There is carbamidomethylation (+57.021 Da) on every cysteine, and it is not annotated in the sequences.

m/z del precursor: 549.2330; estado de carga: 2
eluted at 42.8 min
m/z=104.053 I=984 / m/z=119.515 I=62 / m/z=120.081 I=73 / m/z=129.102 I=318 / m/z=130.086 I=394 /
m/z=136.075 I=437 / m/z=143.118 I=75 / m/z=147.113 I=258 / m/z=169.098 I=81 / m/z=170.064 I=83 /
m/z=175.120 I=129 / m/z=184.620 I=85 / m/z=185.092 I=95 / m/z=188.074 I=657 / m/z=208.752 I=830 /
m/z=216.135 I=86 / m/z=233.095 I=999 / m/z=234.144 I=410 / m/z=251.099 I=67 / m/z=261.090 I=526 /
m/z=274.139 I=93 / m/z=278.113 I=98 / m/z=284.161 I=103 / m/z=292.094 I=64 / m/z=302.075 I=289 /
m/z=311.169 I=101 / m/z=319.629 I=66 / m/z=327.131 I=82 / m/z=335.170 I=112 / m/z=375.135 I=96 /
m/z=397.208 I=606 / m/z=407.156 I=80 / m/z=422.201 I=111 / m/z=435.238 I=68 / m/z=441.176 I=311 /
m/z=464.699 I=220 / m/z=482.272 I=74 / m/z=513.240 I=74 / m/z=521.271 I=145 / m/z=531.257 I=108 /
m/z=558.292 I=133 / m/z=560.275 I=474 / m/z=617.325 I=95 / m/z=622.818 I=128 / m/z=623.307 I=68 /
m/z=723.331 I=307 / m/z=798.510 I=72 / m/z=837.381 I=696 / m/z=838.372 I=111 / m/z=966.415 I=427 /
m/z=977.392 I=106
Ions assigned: a2 = 233.095, imm. M = 104.053, y6 = 837.381, y3 = 397.208, b2 = 261.090, y4 = 560.275, imm. Y = 136.075, y7 = 966.415, y2 = 234.144, y1-NH3 = 130.086, y1-H2O = 129.102, int NYY = 441.176, y5 = 723.331, y1 = 147.113, int NY = 278.113, b3 = 375.135, y2-H2O = 216.135, int YY = 327.131, int ENY = 407.156
Putative IDs:
* MENYYYSK (99%)
Modified residues: none | Chemical formula: C50H68N10O16S | Theoretical neutral mass: 1096.4535 Da | Explained intensity: 62% | Bond coverage: 7 of 7 | Protein: 16S rRNA methyltransferase (BSQ49_02860, A0A3S6QMN9) | Residues: 1-8 | Protein's organism: Liquorilactobacillus hordei | Observed mass: 1096.451 Da | Residues the ladder does not order: none

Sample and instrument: Label-free proteomics of water kefir lactic acid bacteria (Lactobacillus nagelii and Lactobacillus hordei) grown alone or in co-culture with Saccharomyces cerevisiae, to predict metabolic exchange between bacteria and yeast. Cultures were grown in water kefir medium for 10 h in triplicate; this dataset holds a single-culture L. hordei run. Recorded for this sample: organism: Liquorilactobacillus hordei; strain: TMW 1.1822; material: whole culture cells; treatment: none (single culture); time: 10 hour; medium: water kefir medium. Digested with trypsin. Spectra were recorded on Q Exactive HF using HCD fragmentation.